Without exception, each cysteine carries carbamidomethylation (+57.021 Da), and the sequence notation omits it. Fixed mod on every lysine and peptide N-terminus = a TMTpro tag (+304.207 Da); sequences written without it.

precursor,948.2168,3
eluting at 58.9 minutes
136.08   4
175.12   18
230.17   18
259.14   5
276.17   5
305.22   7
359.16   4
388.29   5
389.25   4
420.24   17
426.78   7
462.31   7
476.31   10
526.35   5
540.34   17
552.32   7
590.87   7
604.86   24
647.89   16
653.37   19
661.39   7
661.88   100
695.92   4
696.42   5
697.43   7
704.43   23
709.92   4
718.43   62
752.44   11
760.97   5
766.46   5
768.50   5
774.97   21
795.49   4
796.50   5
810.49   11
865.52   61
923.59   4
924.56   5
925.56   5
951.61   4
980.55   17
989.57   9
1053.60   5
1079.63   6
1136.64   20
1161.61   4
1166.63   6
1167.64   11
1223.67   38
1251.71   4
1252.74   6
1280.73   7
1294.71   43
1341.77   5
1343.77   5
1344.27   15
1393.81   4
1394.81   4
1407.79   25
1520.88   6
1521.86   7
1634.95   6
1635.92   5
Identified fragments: Imm-Y = 136.08, y1 = 175.12, y2-NH3 = 259.14, y2 = 276.17, intact tag = 305.22, SGVD internal = 359.16, y3 = 389.25, b1 = 420.24, b2 2+ = 426.78, b3 2+ = 476.31, b4 2+ = 540.34, y4 = 552.32, b5 2+ = 604.86, y5 = 653.37, b6 2+ = 661.88, b7-NH3 2+ = 709.92, b7 2+ = 718.43, y6 = 752.44, b8-NH3 2+ = 766.46, b8 2+ = 774.97, b9 2+ = 810.49, y7 = 865.52, b3 = 951.61, y8 = 980.55, b13 2+ = 989.57, y10 = 1136.64, y11 = 1223.67, y12 = 1294.71, y13 = 1407.79, y14 = 1520.88
Putative IDs:
1. DKVQENLLASGVDLVTYITR | firm
PTMs: only the fixed ones
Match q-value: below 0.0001
Source protein: V-type proton ATPase subunit C 1 (Atp6v1c1, Q9Z1G3)
Location: 85-104
Species: Mus musculus
Order taken from the database: G11-V12

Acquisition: The sample under study is from Mus musculus. Sample conditions: material: medial prefrontal cortex. Digestion of the proteins employed trypsin. These spectra were measured on Orbitrap Fusion Lumos.